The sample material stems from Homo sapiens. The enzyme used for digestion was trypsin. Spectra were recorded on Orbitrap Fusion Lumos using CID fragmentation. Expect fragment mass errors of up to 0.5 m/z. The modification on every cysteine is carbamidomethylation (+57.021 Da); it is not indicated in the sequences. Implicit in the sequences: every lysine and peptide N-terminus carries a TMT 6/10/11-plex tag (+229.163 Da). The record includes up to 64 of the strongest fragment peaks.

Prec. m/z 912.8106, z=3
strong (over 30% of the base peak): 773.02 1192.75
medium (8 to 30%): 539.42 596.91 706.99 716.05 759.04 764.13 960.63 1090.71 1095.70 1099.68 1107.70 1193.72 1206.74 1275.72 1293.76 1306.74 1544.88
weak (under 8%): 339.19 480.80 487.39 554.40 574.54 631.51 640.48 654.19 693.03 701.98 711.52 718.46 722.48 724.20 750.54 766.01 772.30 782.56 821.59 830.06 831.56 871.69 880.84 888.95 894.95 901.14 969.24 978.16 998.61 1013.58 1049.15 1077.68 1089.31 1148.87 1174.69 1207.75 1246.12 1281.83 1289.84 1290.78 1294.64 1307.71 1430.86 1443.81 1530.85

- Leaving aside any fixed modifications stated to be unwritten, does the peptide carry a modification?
  No, none.

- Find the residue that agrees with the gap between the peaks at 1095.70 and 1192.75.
  Taking the difference yields 97.05, in agreement with proline (P), residue mass 97.05.

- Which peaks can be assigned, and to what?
  - y5, 539.42
- y6, 640.48
- y7, 711.52
- y8, 782.56
- y10, 998.61
- y11, 1095.70
- y12, 1192.75
- y12^2, 596.91
- y13, 1306.74
- y14, 1443.81
- y14^2, 722.48
- y15, 1530.85
- y15^2, 766.01
- y17^2, 888.95
- b3, 487.39
- b4, 574.54
- b6, 718.46
- b7, 831.56
- b8, 960.63
- b9, 1107.70
- b10, 1206.74
- b11, 1293.76
- b12, 1430.86
- b12^2, 716.05
- b13, 1544.88
- b13^2, 773.02
- b14^2, 821.59
- b17^2, 978.16
- b18^2, 1013.58
- b19^2, 1049.15
- b20^2, 1099.68
- b24^2, 1281.83
- y11-H2O, 1077.68
- y12-H2O, 1174.69
- b11-H2O, 1275.72
- b12-H2O^2, 706.99
- b13-H2O^2, 764.13
- b20-H2O^2, 1090.71
- y12 isotope, 1193.72
- b10 isotope, 1207.75
- b11 isotope, 1294.64
- y13 isotope, 1307.71

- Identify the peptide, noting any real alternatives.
  GSISSGLEFVSHNPPSEAATPPVAR
Confidence: near certain, 99%